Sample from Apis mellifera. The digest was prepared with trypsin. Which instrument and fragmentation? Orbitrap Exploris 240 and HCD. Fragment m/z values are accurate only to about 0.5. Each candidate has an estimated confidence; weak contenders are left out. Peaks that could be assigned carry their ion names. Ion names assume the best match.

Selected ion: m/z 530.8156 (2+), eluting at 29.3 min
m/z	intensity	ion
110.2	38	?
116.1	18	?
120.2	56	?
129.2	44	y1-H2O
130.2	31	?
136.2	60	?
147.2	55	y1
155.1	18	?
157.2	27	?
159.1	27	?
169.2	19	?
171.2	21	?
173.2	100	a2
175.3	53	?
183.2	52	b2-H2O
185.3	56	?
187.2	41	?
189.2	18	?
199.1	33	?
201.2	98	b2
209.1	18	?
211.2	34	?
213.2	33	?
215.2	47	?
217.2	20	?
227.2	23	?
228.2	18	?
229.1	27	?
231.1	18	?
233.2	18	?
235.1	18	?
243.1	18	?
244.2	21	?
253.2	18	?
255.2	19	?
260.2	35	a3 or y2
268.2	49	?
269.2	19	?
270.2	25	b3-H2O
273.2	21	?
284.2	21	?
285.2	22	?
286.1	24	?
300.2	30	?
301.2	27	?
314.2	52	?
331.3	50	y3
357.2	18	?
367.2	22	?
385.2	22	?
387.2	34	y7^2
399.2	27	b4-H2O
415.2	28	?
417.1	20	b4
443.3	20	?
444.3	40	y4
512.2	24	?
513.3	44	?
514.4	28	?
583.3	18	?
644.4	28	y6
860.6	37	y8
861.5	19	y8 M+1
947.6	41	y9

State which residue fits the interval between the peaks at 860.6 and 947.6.
gap=87.0; residue=serine (S); residue mass=87.0

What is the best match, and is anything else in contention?
  LSSESILAIK (confident, 99%)

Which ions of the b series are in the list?
b2 and b4.

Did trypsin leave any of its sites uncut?
None present.